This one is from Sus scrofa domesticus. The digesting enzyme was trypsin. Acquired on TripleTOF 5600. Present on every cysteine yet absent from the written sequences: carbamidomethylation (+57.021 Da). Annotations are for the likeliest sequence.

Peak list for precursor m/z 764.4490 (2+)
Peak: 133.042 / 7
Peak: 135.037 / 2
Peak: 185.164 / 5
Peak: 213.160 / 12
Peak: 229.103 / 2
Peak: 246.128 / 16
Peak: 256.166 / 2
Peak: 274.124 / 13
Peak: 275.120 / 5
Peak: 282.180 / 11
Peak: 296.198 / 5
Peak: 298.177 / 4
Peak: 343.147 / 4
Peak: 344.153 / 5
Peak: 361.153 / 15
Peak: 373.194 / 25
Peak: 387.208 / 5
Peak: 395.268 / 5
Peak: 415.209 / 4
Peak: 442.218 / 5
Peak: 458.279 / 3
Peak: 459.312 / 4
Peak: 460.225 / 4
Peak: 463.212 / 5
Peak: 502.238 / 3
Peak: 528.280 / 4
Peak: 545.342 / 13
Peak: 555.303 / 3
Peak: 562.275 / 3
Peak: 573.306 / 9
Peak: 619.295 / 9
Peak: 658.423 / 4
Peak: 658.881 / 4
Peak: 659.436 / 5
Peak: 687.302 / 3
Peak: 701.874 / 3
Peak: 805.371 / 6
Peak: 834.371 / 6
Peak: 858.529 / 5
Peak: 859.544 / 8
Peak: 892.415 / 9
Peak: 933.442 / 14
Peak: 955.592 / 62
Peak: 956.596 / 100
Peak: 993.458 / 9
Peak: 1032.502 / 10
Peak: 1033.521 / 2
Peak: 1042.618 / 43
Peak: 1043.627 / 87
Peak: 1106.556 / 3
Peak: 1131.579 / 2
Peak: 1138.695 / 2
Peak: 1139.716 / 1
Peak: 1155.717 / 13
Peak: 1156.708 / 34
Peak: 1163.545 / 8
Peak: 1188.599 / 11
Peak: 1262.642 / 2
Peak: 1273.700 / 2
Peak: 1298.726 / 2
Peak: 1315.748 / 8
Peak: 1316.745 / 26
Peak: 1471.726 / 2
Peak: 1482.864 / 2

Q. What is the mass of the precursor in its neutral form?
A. That works out to 1526.883 Da: (m/z − 1.00728) × 2.

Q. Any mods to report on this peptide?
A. None to report.

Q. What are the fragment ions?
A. 545.342 [y5] | 658.423 [y6] | 858.529 [y8] | 955.592 [y9] | 1042.618 [y10] | 1155.717 [y11] | 1315.748 [y12] | 213.160 [b2] | 373.194 [b3] | 573.306 [b5] | 1138.695 [y11-NH3] | 1298.726 [y12-NH3] | 555.303 [b5-H2O] | 185.164 [a2] | 298.177 [internal LSP] | 361.153 [internal CLS] | 387.208 [internal LCL] | 133.042 [immonium C(cam)]

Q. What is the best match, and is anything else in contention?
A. VLCLSPSLLSVLAR
Posterior probability: 99%

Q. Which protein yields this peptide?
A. Polycystin family receptor for egg jelly (A0A8D0Z542), residues 1055 to 1068; the same sequence is also encoded elsewhere (other genes: 8).

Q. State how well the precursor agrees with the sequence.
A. We calculate m/z 764.4500, so the error is -1.3 ppm.

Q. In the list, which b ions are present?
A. b2, b3 and b5.

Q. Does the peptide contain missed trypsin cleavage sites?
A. No missed cleavages.